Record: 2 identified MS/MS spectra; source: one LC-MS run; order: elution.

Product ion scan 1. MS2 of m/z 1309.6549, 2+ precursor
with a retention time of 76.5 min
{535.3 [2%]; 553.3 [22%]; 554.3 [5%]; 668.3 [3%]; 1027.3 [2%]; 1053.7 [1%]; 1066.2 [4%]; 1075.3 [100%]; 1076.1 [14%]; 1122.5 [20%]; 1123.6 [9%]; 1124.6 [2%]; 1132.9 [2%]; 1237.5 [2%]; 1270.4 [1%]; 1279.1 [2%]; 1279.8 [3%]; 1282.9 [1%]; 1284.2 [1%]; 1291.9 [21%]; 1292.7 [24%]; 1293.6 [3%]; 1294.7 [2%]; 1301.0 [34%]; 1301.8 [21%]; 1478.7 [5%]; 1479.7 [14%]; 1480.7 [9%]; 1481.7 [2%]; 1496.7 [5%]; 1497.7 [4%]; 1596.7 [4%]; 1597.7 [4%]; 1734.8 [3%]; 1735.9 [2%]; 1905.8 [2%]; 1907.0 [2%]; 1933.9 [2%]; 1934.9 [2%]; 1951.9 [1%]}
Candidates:
#1 QIIDSRGNPTVEADVILEDGTYGR, 90%
Precursor neutral mass: 2617.295 Da
Order taken from the database: Q1-D4, S5-R6, G7-N8, P9-A13, V15-E18, G20-R24
Labelled peaks:
- 1075.3: y20++
- 1301.0: precursor-H2O++
- 1292.7: b12-H2O
- 553.3: y5
- 1122.5: y10
- 1479.7: b14-NH3
- 1480.7: b14-NH3 13C
- 1123.6: y10 13C
- 1496.7: b14
- 554.3: y5 13C
- 1478.7: b14-H2O
- 1066.2: y20-H2O++
- 1497.7: b14 13C
- 668.3: y6
- 1734.8: y16
- 1934.9: b18-NH3 13C
- 1905.8: y18
- 1933.9: b18-NH3
- 1735.9: y16 13C
- 1237.5: y11
- 535.3: y5-H2O
- 1907.0: y18 13C

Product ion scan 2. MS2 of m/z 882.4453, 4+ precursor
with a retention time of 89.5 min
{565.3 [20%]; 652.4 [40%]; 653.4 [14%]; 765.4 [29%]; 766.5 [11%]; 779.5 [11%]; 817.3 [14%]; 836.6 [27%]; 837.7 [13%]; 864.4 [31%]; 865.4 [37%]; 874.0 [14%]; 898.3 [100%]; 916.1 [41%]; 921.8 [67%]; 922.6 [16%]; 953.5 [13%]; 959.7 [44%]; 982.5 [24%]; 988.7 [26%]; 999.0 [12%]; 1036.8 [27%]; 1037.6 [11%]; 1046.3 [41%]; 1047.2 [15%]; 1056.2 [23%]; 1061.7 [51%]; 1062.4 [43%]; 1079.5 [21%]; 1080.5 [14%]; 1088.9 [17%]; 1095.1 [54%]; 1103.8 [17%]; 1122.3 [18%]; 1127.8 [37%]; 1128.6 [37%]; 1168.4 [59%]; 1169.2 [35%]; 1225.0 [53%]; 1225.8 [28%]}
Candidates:
#1 TGVNMAKPVSYVFHGGSGSTIDEINEALSYGVVK, 90%
Precursor neutral mass: 3525.752 Da
Order taken from the database: T1-I21, N25-E26, Y30-G31
Labelled peaks:
- 898.3: y17++ or b9
- 1168.4: b23++
- 1225.0: b24++
- 1061.7: b31+++
- 1046.3: b21++
- 652.4: y6
- 1127.8: b33+++
- 765.4: y7
- 836.6: y8
- 1079.5: y10
- 565.3: y5
- 1103.8: b22++
- 653.4: y6 13C
- 1080.5: y10 13C
- 837.7: y8 13C

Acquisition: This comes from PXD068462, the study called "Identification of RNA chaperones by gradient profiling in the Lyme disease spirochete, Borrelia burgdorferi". This one is from Borreliella burgdorferi. Gradient profiling of Borrelia burgdorferi lysate on a glycerol gradient to find RNA-binding proteins that co-sediment with small RNAs and nascent mRNAs. Proteins in each gradient fraction of one lysate were identified by label-free LC-MS/MS; candidate proteins were then tested for RNA chaperone activity in vitro. Cell lysate separated on 10-40% glycerol gradient into 20 fractions; filter-aided SDS/urea digestion with trypsin, C18 desalting; nanoAcquity BEH C18 nanoLC, LTQ Orbitrap Velos, top-10 data-dependent CID, label-free. Sample details: run type: fraction series; strain: B31-5A4; material: cell lysate; medium: BSK-II medium; extract: glycerol gradient 10-40% fraction; fraction: fraction 5. Cleavage enzyme: trypsin. Spectra were recorded on LTQ Orbitrap Velos using CID fragmentation. Fragment m/z values are accurate only to about 0.5.